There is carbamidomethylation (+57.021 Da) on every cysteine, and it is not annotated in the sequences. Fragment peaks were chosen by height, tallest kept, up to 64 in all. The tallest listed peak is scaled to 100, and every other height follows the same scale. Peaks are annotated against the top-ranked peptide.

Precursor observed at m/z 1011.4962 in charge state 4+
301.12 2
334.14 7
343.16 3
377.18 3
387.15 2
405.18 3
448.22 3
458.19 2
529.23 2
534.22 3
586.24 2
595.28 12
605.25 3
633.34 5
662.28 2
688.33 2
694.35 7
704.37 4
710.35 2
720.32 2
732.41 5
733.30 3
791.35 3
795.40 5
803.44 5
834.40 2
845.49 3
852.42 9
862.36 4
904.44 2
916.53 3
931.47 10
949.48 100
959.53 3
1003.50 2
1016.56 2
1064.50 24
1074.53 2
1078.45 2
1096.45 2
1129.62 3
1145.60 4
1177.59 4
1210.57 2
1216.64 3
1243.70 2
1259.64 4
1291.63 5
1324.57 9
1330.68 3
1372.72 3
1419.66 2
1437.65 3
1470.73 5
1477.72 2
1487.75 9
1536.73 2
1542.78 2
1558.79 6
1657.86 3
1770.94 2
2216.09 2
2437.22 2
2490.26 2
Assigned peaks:
377.18  y3 +DSR
448.22  y4 +A
595.28  y5 +F
694.35  y6 +V
795.40  y7 +T
852.42  y8 +G
949.48  y9 +P
1064.50  y10 +D
1177.59  y11 +L
1291.63  y12 +N
334.14  b3 +FDA
405.18  b4 +A
534.22  b5 +E
605.25  b6 +A
662.28  b7 +G
862.36  b9 +AE
1096.45  b11 +SF
1324.57  b13 +ID
1437.65  b14 +L
1536.73  b15 +V
834.40  y8-H2O
931.47  y9-H2O
2490.26  y24-NH3
1078.45  b11-H2O
301.12  int(NGE)
343.16  int(NLD)
387.15  int(DAAE)
633.34  int(PAVHEV)
Top hit: FDAAEAGAESFIDLVAPAVHEVVLNGENLDPGTVFADSR
Match probability: 99%
Competing matches: none
Modified residues: none | Monoisotopic mass: 4041.9596 Da | Mass error: -1.0 ppm | Bond coverage: 20 of 38 | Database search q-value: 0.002 | From protein: Aminopeptidase N (pepN5, A0ABY3Z653) | Protein positions: 49-87 | Organism: Streptomyces rimosus | Stretches of unproven order: F1-A3, A8-E9, S10-F11, I12-D13, A16-E27, D37-R39

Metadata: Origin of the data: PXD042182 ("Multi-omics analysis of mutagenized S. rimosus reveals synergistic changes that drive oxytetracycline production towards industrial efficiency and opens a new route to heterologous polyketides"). Origin (species): Streptomyces rimosus subsp. rimosus. Experimental condition: material: cells. The proteins had been digested by trypsin. Source instrument: Q Exactive HF. These are deconvoluted peaks, so an ion of higher charge, the precursor included, can appear at its 1+ m/z.